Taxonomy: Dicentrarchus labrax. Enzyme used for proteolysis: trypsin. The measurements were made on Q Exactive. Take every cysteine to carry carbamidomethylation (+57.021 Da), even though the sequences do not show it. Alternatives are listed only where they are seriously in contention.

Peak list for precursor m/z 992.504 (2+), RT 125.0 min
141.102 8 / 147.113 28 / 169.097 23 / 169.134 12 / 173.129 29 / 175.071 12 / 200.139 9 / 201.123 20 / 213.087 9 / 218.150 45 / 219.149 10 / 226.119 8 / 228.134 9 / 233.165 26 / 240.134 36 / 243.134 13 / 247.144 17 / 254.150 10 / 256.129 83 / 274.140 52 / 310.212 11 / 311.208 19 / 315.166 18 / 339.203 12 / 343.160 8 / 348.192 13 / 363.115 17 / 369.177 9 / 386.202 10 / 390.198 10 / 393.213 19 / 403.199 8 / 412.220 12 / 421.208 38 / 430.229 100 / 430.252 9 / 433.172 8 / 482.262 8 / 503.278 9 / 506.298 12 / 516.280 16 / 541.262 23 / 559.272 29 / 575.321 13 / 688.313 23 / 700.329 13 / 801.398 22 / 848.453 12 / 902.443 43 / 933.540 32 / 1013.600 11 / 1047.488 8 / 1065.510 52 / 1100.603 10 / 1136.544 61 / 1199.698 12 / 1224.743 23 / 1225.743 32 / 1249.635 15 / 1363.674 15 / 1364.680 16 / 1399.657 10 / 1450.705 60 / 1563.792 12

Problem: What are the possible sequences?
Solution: SSVFISNLAYTLEEPDAK
Estimated confidence: near certain

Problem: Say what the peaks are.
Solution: 147.11 is y1+, 218.15 is y2+, 430.23 is y4+, 559.27 is y5+, 688.31 is y6+, 801.40 is y7+, 902.44 is y8+, 1065.51 is y9+, 1136.54 is y10+, 1249.64 is y11+, 1363.67 is y12+, 1450.71 is y13+, 1563.79 is y14+, 175.07 is b2+, 274.14 is b3+, 421.21 is b4+, 848.45 is b8+, 200.14 is y2-H2O+, 201.12 is y2-NH3+, 315.17 is y3-H2O+, 412.22 is y4-H2O+, 541.26 is y5-H2O+, 256.13 is b3-H2O+, 403.20 is b4-H2O+, 516.28 is b5-H2O+, 393.21 is a4+, 213.09 is internal PD, 219.15 is internal VF-CO, 228.13 is internal NL, 243.13 is internal LE, 247.14 is internal VF, 348.19 is internal FIS, 386.20 is internal SNLA, 1364.68 is y12+ isotope

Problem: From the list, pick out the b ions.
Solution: b2, b3, b4 and b8.